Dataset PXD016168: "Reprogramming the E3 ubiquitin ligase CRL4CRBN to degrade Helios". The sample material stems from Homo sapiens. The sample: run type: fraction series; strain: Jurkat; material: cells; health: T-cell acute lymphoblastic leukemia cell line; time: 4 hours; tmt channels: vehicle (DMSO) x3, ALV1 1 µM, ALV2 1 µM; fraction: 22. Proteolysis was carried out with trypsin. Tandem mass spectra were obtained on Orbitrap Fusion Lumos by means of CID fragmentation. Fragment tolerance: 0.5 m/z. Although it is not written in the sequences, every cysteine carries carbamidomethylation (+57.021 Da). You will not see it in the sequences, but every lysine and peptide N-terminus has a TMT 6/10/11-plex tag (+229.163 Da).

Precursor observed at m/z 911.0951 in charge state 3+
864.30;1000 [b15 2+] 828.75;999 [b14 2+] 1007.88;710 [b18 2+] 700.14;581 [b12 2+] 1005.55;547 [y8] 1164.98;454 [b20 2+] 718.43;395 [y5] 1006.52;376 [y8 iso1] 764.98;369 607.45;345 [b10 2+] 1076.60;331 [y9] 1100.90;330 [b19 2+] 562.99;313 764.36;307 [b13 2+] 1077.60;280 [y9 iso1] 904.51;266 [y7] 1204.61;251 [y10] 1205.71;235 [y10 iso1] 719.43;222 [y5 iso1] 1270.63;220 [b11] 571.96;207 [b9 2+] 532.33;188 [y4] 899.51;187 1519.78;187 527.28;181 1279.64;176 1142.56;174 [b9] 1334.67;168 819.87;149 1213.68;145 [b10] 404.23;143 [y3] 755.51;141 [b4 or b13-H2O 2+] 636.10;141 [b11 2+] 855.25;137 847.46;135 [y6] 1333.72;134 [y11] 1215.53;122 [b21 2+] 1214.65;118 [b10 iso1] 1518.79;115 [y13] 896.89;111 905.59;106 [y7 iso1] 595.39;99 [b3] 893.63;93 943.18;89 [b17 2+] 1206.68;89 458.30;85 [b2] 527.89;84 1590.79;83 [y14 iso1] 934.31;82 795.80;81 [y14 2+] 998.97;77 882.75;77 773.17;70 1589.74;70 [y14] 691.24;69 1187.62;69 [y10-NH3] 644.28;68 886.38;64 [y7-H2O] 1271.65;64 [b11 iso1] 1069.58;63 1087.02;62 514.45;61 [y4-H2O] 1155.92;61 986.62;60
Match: LDHCGTGTAAGQEQATGEWQTQR (99%)
Share of listed intensity explained: 78%; Cleavages seen: 15 of 22; Protein match: NFX1-type zinc finger-containing protein 1 (ZNFX1, Q9P2E3); Residues: 869-891; Taxon: Homo sapiens; Observed mass: 2730.263 Da; Residues the ladder does not order: L1-D2, C4-A9, Q22-R23